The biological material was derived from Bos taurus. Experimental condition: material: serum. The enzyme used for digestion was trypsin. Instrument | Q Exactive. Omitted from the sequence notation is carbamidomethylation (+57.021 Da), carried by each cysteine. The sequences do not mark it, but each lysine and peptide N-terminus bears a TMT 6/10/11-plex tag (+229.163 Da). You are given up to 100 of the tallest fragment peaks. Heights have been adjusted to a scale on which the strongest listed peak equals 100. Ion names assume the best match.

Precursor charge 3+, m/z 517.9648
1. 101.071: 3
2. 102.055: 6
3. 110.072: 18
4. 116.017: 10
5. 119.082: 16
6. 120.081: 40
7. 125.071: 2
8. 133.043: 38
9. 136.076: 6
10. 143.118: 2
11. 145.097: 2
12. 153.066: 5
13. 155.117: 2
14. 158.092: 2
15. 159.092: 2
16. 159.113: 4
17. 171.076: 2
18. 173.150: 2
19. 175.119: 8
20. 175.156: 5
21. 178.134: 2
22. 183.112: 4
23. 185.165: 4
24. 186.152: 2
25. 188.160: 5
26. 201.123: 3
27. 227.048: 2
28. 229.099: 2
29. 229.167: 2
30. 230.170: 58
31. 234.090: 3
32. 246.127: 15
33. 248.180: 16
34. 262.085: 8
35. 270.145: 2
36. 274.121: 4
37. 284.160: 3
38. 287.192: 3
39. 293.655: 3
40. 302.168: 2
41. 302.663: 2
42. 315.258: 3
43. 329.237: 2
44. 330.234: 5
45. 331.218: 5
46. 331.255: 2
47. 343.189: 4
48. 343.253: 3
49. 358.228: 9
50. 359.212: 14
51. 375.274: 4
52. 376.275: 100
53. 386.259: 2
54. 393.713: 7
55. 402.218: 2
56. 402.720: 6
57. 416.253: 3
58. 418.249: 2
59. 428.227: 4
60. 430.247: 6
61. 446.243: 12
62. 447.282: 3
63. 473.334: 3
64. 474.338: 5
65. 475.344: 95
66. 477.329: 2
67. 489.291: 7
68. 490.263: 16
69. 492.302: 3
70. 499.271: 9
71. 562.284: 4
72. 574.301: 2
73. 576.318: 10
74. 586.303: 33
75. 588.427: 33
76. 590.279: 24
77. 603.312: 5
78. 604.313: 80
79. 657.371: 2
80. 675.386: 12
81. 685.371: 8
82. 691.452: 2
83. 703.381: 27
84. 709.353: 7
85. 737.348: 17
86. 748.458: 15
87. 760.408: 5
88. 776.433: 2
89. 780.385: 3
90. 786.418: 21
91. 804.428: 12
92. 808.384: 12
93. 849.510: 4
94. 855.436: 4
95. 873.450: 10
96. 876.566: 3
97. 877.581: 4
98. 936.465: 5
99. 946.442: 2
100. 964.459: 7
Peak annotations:
ion	m/z
imm(E)	102.055
imm(C(cam))	133.043
internal VT-H2O	183.112
internal VT	201.123
intact tag	230.170
internal TC-CO	234.090
internal CL-CO	246.127
internal TC	262.085
internal CL	274.121
a1	331.218
b1	359.212
y1	376.275
y5-H2O²⁺	416.253
a2	418.249
b2	446.243
y2	475.344
a3	489.291
b3-H2O	499.271
a4	576.318
b4-H2O	586.303
y3	588.427
b4	604.313
a5	675.386
b5-H2O	685.371
b5	703.381
y4	748.458
a6	776.433
b6-H2O	786.418
b6	804.428
y5	849.510
a7	936.465
b7-H2O	946.442
b7	964.459
Potential peptides: {"ESASVTCLVK": 0.99}
Modifications: only the fixed ones
Elemental formula: C61[13C]8H120N14[15N]2O21S
Calculated mass: 1550.8744 Da
Precursor mass error: -1.2 ppm
Backbone bonds with an ion: 8 of 9